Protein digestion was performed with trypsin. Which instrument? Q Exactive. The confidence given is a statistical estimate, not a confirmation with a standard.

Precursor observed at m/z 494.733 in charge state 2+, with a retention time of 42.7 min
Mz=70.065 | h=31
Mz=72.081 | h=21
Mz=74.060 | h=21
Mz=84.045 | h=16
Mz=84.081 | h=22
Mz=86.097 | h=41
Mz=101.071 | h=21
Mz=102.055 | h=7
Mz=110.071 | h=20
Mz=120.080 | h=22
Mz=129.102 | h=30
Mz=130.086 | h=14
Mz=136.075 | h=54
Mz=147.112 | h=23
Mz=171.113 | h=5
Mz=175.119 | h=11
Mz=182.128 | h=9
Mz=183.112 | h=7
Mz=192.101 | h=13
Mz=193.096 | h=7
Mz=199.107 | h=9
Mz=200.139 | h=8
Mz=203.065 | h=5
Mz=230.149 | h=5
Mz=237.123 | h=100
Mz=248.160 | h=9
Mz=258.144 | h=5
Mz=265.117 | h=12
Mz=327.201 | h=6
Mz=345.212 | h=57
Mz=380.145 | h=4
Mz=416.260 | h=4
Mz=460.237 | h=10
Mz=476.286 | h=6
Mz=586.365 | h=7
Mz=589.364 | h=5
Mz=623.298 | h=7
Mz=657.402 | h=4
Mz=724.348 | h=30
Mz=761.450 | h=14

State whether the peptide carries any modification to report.
No, nothing to report.

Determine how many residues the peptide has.
It contains 8 residues.

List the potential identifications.
TYTYDPTK (prob. 99%)

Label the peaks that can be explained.
m/z 70.065: P immonium
m/z 74.060: a1
m/z 84.081: K-NH3 immonium
m/z 129.102: y1-H2O
m/z 130.086: y1-NH3
m/z 136.075: Y immonium
m/z 147.112: y1
m/z 171.113: internal-PT-CO
m/z 199.107: internal-PT
m/z 230.149: y2-H2O
m/z 237.123: a2
m/z 248.160: y2
m/z 265.117: b2
m/z 327.201: y3-H2O
m/z 345.212: y3
m/z 380.145: internal-TYD
m/z 460.237: y4
m/z 623.298: y5
m/z 724.348: y6

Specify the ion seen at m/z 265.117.
mz=265.117; ion=b2; description=the first 2 residues (TY), charge 1+

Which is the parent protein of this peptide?
YidC (MEDL_62053, A0A8S3UXP7), residues 368 to 375.